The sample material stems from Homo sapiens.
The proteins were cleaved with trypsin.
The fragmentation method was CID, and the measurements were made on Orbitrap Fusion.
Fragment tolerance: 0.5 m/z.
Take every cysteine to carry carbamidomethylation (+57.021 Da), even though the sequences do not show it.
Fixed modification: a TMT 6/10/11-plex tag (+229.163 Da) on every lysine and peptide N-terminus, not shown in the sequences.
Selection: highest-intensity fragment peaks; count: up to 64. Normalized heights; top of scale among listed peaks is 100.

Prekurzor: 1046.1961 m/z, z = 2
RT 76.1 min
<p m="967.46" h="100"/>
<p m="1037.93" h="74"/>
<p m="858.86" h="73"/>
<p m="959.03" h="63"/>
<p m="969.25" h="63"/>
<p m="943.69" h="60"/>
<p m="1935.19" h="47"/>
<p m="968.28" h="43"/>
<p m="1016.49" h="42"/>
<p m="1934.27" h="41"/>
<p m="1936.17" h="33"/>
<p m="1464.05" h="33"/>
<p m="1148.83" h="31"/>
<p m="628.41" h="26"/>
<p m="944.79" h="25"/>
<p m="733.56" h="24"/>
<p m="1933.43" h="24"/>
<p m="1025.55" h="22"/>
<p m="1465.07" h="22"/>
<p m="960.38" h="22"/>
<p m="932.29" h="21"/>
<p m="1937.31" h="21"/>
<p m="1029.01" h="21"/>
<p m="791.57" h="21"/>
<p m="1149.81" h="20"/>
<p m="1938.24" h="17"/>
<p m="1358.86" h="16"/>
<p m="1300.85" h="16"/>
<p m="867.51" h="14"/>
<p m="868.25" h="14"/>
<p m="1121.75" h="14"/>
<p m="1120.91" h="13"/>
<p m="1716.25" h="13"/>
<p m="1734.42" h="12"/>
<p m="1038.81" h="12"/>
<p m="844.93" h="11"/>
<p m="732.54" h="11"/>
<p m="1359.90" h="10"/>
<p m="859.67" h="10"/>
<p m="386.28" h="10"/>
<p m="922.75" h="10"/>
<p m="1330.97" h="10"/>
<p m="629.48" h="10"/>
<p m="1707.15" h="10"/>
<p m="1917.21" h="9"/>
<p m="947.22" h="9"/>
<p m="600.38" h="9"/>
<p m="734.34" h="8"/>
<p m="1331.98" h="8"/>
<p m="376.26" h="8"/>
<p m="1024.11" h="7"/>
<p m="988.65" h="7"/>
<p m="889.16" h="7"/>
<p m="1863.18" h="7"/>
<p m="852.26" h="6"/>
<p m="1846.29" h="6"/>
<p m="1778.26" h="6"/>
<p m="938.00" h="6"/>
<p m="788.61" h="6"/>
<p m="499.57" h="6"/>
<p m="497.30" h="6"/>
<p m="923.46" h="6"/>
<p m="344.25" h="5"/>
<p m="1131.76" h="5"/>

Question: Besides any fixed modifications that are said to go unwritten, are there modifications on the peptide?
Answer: None.

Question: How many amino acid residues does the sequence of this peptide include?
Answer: 9 residues.

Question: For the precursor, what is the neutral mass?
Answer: 2090.378 Da, where the mass equals 2 times (m/z − 1.00728).

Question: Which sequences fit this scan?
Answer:
* RLEYKPIKK (99%)

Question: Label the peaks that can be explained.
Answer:
376.26 → y1
386.28 → b1
499.57 → b2
600.38 → a3
628.41 → b3
629.48 → b3 M+1
732.54 → y6 2+
733.56 → y2
791.57 → b4
858.86 → b8 2+
943.69 → y4
944.79 → y4 M+1
1131.76 → b5-NH3
1148.83 → b5
1149.81 → b5 M+1
1300.85 → y5
1358.86 → b7
1359.90 → b7 M+1
1464.05 → y6
1465.07 → y6 M+1
1716.25 → b8

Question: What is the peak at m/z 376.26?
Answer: The peak at m/z 376.26 comes from y1, that is, the last residue (K), charge 1+.